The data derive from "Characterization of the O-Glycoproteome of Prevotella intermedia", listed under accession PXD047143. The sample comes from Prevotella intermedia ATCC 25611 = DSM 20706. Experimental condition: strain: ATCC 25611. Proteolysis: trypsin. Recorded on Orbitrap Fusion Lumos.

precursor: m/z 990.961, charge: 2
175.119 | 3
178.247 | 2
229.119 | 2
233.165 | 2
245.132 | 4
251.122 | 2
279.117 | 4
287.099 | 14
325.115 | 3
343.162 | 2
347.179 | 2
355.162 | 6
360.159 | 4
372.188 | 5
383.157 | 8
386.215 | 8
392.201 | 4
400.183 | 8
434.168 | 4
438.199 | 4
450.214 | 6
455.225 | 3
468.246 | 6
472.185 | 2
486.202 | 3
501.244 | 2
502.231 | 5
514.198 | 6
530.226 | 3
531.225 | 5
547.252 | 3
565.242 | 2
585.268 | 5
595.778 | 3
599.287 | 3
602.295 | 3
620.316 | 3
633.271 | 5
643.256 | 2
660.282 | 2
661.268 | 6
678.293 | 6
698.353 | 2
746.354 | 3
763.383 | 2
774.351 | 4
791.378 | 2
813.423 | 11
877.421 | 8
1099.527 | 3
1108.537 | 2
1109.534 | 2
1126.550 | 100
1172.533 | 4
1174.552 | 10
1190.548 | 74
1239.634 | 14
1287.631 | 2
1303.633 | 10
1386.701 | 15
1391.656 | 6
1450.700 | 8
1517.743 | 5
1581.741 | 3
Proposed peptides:
- GNDLMFIPTDAQIDQM[Oxidation]R, 0.98
Molecular formula: C83H133N23O29S2 | Calculated monoisotopic mass: 1979.9081 Da | Measured neutral mass: 1979.907 Da | Order not fixed by the main ion series: G1-D3, T9-D10, A11-I13, Q15-M16
Peak assignments:
| m/z | ion |
|---|---|
| 175.119 | y_1 |
| 450.214 | y_3 |
| 565.242 | y_4 |
| 877.421 | y_7 |
| 547.252 | y_9++ |
| 1190.548 | y_10 |
| 595.778 | y_10++ |
| 1303.633 | y_11 |
| 1450.700 | y_12 |
| 1581.741 | y_13 |
| 287.099 | b_3 |
| 400.183 | b_4 |
| 531.225 | b_5 |
| 678.293 | b_6 |
| 791.378 | b_7 |
| 386.215 | y_3-CH4SO |
| 501.244 | y_4-CH4SO |
| 813.423 | y_7-CH4SO |
| 1126.550 | y_10-CH4SO |
| 1172.533 | y_10-H2O |
| 1239.634 | y_11-CH4SO |
| 1386.701 | y_12-CH4SO |
| 1517.743 | y_13-CH4SO |
| 383.157 | b_4-NH3 |
| 514.198 | b_5-NH3 |
| 660.282 | b_6-H2O |
| 661.268 | b_6-NH3 |
| 774.351 | b_7-NH3 |
| 372.188 | a_4 |
| 763.383 | a_7 |
| 343.162 | NDL internal |
| 360.159 | DLM internal |
| 392.201 | LMF internal |